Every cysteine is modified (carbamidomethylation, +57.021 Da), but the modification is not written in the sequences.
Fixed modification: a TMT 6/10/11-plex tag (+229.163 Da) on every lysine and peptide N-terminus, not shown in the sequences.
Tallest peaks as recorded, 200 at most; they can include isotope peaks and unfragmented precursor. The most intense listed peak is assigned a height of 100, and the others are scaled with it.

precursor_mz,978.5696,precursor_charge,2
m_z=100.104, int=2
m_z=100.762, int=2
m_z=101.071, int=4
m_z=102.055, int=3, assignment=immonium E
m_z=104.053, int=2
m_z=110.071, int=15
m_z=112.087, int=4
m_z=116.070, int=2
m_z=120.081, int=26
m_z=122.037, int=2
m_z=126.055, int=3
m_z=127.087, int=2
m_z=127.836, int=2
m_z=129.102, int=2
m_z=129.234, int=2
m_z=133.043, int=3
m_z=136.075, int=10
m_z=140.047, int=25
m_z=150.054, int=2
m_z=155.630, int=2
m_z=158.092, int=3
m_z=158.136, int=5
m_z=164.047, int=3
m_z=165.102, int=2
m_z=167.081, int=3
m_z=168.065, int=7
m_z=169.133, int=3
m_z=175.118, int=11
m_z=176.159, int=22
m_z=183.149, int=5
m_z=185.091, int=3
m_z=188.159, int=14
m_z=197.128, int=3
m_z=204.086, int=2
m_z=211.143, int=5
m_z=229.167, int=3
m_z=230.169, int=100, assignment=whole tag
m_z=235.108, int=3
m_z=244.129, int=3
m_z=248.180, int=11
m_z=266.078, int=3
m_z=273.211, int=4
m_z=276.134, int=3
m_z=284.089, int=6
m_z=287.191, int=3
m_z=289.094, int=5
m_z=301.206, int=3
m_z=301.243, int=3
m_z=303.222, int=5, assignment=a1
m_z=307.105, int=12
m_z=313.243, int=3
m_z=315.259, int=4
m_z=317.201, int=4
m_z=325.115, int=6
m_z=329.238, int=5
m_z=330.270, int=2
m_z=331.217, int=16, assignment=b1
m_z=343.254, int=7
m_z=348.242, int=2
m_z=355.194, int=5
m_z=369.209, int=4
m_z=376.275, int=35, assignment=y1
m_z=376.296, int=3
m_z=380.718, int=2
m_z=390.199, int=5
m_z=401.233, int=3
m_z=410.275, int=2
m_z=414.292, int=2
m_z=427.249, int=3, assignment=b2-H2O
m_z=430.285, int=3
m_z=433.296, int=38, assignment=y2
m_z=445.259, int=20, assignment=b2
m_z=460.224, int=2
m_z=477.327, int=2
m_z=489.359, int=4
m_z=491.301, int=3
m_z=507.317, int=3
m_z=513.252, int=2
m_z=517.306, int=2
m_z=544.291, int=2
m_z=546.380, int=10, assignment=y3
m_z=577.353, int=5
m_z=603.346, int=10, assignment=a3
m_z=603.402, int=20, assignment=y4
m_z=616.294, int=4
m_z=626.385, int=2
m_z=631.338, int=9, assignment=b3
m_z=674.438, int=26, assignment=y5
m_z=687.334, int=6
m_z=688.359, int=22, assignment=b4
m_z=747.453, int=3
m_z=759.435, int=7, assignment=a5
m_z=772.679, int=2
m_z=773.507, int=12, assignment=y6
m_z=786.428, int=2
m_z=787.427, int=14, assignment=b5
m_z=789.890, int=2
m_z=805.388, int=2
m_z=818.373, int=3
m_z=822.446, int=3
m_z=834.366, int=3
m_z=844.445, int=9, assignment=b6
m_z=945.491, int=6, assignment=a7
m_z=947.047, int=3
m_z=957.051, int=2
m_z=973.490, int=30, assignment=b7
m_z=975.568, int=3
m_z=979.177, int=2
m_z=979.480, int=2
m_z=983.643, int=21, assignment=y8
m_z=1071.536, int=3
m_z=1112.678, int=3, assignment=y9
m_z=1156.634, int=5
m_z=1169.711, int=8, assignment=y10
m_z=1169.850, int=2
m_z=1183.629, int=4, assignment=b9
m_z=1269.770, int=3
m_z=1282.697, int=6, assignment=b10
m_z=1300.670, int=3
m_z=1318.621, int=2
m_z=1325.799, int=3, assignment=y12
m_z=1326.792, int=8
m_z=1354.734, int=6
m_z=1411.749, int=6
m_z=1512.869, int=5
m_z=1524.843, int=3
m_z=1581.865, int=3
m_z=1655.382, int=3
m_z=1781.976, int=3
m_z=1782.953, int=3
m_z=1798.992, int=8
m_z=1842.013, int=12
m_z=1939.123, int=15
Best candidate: TNWGVGEPIVAGIGK (prob. 99%)
PTMs: only the fixed ones
Chemical formula: C84[13C]8H148N20[15N]2O24
Intensity explained: 47%
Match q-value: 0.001
Protein match: C-type lectin domain-containing protein (NEMVEDRAFT_v1g66344, A7RGE2)
Residues: 83-97
Protein's organism: Nematostella vectensis
Observed mass: 1955.125 Da
Stretches of unproven order: P8-I9

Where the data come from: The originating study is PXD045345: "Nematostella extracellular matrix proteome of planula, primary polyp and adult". Source organism: Nematostella vectensis. Sample details: material: decellularized mesoglea (extracellular matrix). Cleaved with trypsin. Spectra were acquired on Q Exactive.